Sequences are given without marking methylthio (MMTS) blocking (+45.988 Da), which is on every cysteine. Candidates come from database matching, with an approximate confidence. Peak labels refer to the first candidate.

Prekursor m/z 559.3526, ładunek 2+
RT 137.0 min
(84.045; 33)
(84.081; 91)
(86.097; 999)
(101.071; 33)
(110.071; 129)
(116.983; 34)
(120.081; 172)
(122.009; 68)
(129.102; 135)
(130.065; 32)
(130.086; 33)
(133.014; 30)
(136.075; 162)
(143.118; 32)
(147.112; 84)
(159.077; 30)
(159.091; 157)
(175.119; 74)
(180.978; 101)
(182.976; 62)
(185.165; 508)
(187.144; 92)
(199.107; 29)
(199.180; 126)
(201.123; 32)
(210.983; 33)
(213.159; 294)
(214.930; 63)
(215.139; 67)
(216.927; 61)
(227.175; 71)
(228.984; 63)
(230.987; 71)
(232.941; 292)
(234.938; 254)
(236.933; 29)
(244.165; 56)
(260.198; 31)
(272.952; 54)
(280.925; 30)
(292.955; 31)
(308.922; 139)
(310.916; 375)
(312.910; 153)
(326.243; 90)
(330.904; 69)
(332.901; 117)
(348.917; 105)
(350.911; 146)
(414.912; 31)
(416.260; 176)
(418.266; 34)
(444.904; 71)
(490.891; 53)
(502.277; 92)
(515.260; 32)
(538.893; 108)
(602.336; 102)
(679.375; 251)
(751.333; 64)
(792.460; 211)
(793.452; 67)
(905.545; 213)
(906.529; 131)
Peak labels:
86.097: Imm-L/I
185.165: a2
213.159: b2
679.375: y6
905.545: y8
792.460: y7
120.081: Imm-F
129.102: y1-18
84.081: Imm-K-17
326.243: b3
147.112: y1
418.266: y4
130.086: y1-17
260.198: y2
Possible identities: {"VLLLFNSAIK": "99%"}
Mods: none | Chemical formula: C54H92N12O13 | Share of listed intensity explained: 41% | Bonds covered: 6 of 9 | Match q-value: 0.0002 | Organism: Saccharomyces cerevisiae | Precursor neutral mass: 1116.691 Da

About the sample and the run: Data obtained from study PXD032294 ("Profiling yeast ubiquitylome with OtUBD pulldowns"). Sampled organism(s): Saccharomyces cerevisiae. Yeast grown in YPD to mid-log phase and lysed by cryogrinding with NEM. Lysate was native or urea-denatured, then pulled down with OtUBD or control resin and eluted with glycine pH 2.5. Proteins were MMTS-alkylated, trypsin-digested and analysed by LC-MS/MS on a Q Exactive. Sample conditions: material: whole cell lysate, affinity pulldown eluate; medium: YPD; time: mid-exponential phase. The enzyme used for digestion was trypsin. Data acquired on Q Exactive.